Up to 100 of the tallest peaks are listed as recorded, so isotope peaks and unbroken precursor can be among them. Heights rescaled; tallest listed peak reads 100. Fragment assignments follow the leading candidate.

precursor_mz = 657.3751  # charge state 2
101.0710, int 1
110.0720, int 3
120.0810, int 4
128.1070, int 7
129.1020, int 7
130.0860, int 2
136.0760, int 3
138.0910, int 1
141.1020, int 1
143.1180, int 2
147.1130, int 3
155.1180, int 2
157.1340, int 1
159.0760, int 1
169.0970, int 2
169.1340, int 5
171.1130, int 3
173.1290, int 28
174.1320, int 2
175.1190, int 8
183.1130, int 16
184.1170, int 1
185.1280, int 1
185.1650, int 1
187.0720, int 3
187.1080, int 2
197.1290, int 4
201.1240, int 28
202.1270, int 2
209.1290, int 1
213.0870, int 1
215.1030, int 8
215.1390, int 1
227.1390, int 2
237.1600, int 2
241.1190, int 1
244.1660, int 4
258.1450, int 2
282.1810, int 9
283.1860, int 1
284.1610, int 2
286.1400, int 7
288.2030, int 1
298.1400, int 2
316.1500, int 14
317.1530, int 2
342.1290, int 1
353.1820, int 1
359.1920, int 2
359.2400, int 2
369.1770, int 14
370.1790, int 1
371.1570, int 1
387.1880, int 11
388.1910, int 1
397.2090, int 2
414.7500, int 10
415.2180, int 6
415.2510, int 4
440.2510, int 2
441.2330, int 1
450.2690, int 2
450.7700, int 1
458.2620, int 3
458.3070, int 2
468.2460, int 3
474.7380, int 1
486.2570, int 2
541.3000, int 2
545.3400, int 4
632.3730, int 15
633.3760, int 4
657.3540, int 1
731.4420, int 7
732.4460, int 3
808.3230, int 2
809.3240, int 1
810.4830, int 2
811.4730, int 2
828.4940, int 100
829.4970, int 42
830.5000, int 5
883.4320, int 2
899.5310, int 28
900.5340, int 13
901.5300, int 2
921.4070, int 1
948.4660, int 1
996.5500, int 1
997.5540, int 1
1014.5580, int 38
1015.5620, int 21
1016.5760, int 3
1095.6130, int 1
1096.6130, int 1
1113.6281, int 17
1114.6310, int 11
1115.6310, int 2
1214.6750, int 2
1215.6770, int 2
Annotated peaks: 175.1190 (y1 +R) | 288.2030 (y2 +L) | 359.2400 (y3 +A) | 458.3070 (y4 +V) | 545.3400 (y5 +S) | 632.3730 (y6 +S) | 731.4420 (y7 +V) | 828.4940 (y8 +P) | 414.7500 (y8^2+) | 899.5310 (y9 +A) | 450.2690 (y9^2+) | 1014.5580 (y10 +D) | 1113.6281 (y11 +V) | 1214.6750 (y12 +T) | 201.1240 (b2 +VT) | 415.2180 (b4 +VD) | 486.2570 (b5 +A) | 810.4830 (y8-H2O) | 811.4730 (y8-NH3) | 996.5500 (y10-H2O) | 1095.6130 (y11-H2O) | 183.1130 (b2-H2O) | 282.1810 (b3-H2O) | 397.2090 (b4-H2O) | 468.2460 (b5-H2O) | 173.1290 (a2) | 458.2620 (a5) | 141.1020 (internal-AP-CO) | 143.1180 (internal-VA-CO) | 157.1340 (internal-AL-CO) | 159.0760 (internal-DA-CO) | 169.0970 (internal-AP) | 169.1340 (internal-PV-CO) | 171.1130 (internal-VA) | 185.1280 (internal-AL) | 187.0720 (internal-DA) | 187.1080 (internal-VS) | 197.1290 (internal-PV) | 215.1030 (internal-VD) | 258.1450 (internal-SVA) | 284.1610 (internal-PVS) | 286.1400 (internal-VDA) | 298.1400 (internal-TVD-H2O) | 316.1500 (internal-TVD) | 387.1880 (internal-TVDA) | 541.3000 (internal-PVSSVA) | 174.1320 (a2 isotope) | 184.1170 (b2-H2O isotope) | 202.1270 (b2 isotope) | 283.1860 (b3-H2O isotope) | 317.1530 (internal-TVD isotope) | 388.1910 (internal-TVDA isotope) | 415.2510 (y8^2+ isotope) | 450.7700 (y9^2+ isotope) | 633.3760 (y6 isotope) | 732.4460 (y7 isotope) | 829.4970 (y8 isotope) | 830.5000 (y8 2nd isotope) | 900.5340 (y9 isotope) | 901.5300 (y9 2nd isotope) | 997.5540 (y10-H2O isotope) | 1015.5620 (y10 isotope) | 1096.6130 (y11-H2O isotope) | 1114.6310 (y11 isotope) | 1115.6310 (y11 2nd isotope) | 1215.6770 (y12 isotope)
ID: VTVDAPVSSVALR (confident)
Theoretical neutral mass: 1312.7351 Da
Error: +0.4 ppm
Share of listed intensity explained: 86%
Order not shown by the fragments: none

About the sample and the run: Enzyme: trypsin. What were the spectra measured on? Q Exactive HF-X.